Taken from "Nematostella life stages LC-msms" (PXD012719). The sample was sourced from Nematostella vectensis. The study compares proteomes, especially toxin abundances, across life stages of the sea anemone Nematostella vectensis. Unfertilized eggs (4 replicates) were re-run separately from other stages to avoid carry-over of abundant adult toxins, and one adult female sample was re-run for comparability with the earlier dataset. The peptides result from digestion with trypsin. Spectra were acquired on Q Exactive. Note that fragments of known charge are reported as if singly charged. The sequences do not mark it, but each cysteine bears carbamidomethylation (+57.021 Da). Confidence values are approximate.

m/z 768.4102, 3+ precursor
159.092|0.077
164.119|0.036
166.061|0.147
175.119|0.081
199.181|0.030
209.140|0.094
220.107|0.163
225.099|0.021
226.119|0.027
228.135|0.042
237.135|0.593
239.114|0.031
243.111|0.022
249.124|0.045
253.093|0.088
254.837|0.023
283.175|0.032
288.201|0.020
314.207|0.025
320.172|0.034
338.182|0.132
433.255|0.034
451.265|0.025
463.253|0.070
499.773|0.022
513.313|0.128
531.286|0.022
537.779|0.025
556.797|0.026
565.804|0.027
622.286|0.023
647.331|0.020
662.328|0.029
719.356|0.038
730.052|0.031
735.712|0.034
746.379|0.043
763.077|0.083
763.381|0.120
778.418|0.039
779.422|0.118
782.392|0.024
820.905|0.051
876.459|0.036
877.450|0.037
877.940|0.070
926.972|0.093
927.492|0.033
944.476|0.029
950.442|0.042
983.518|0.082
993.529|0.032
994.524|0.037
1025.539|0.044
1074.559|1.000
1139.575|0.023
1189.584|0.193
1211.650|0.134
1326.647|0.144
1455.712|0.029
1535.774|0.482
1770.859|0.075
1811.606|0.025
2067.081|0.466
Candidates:
1) VHTIVISVQHDPTITMENLR: firm, 99%
PTMs: none; Theoretical neutral mass: 2302.2104 Da; Precursor mass error: -0.7 ppm; Explained intensity: 71%; Cleavages seen: 14 of 19; Source protein: S-adenosylmethionine synthase (NEMVEDRAFT_v1g237177, A7SEP5); Protein's organism: Nematostella vectensis; Measured neutral mass: 2302.209 Da
Annotated peaks: 1074.559 is y9; 237.135 is b2; 1535.774 is y13-H2O; 2067.081 is y18; 1189.584 is y10; 1326.647 is y11; 1211.650 is b11-H2O; 338.182 is b3; 763.381 is y6; 209.140 is a2; 926.972 is y16++; 253.093 is int(HD); 983.518 is y17++; 175.119 is y1; 820.905 is y14++; 1025.539 is y18-NH3++; 228.135 is int(VQ); 877.450 is y15++; 876.459 is y7; 320.172 is b3-H2O; 433.255 is b4-H2O; 239.114 is int(HT); 662.328 is y5; 451.265 is b4; 537.779 is y9++; 314.207 is int(TIV); 531.286 is y4; 225.099 is int(HD-CO); 288.201 is y2